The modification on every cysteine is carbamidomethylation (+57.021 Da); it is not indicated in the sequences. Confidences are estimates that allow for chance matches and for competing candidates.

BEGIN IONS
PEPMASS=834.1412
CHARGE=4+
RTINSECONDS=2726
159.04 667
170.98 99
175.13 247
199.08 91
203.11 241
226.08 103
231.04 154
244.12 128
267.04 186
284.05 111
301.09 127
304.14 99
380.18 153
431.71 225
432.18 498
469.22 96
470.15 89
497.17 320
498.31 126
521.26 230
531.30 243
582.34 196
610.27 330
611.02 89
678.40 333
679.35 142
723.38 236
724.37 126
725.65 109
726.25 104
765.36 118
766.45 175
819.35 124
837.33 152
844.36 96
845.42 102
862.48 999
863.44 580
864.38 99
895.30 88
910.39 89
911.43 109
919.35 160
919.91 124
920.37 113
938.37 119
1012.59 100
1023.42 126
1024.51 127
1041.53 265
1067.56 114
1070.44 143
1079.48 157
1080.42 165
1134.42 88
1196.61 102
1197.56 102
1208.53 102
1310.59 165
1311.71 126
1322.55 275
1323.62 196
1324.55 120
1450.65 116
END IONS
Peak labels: 175.13: y1 +R, 304.14: y2 +E, 432.18: y3 +K, 531.30: y4 +V, 678.40: y5 +F, 765.36: y6 +S, 862.48: y7 +P, 431.71: y7^2+, 1079.48: y9 +GC, 1208.53: y10 +E, 1322.55: y11 +N, 1450.65: y12 +K, 919.35: y15^2+ +NSW, 1012.59: y16^2+ +W, 231.04: b2 +MV, 497.17: b4 +EH, 610.27: b5 +I, 723.38: b6 +L, 837.33: b7 +N, 938.37: b8 +T, 1067.56: b9 +E, 1196.61: b10 +E, 1310.59: b11 +N, 845.42: y7-NH3, 203.11: a2, 469.22: a4, 819.35: b7-H2O or y13^2+, 910.39: y15-H2O^2+ or a8, 159.04: immonium W, 498.31: b4 iso1, 679.35: y5 iso1, 724.37: b6 iso1, 863.44: y7 iso1, 1311.71: b11 iso1, 1323.62: y11 iso1
Possible peptides: {"MVEHILNTEENWNSWKNEGCPSFVKER": "very high, 99%"}
Calculated monoisotopic mass: 3332.5343 Da
Precursor error: +0.4 ppm
Matched intensity: 68%
Bonds covered: 21 of 26
Source protein: THO complex subunit 1 (THOC1, Q96FV9)
Residues: 377-403
Protein's organism: Homo sapiens

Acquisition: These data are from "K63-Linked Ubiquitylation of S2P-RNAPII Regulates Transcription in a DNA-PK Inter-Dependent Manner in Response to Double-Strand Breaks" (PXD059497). The sample derives from Homo sapiens. Sample conditions: strain: U2OS; material: cell lysate immunoprecipitate; treatment: untreated control; antibody: control IgG; extract: immunoprecipitation, on-bead digestion. Peptides were produced with trypsin as the protease. Measured on Orbitrap Fusion Lumos (HCD). Fragments were measured at unit resolution, so match them within 0.5 m/z.